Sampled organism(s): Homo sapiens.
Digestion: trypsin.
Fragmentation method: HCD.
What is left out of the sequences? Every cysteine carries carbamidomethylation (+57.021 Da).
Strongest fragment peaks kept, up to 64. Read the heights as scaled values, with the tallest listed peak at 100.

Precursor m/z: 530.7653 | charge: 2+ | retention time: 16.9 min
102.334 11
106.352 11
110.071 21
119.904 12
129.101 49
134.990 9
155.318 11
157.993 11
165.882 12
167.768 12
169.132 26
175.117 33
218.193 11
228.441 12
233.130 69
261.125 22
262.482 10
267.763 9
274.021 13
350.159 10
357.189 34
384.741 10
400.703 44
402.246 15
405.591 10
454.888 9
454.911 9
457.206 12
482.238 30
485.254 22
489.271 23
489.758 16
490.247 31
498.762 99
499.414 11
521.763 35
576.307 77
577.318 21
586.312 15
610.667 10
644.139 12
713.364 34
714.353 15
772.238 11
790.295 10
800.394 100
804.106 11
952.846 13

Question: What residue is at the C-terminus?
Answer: R = arginine.

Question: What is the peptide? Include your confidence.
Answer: M(+15.99)LSHSSGAVR
Reliability: 99%
Could also be: none in contention

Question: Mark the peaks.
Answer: 175.12 y1, 402.25 y4, 489.27 y5, 576.31 y6, 713.36 y7, 357.19 y7++, 800.39 y8, 400.70 y8++, 261.13 b2, 233.13 a2, 498.76 parent-CH4SO++, 521.76 parent-H2O++, 110.07 immonium H

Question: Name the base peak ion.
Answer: m/z: 800.394 | Ion: y8 | Description: the last 8 residues (SHSSGAVR), charge 1+

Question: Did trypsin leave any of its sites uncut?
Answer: No, none.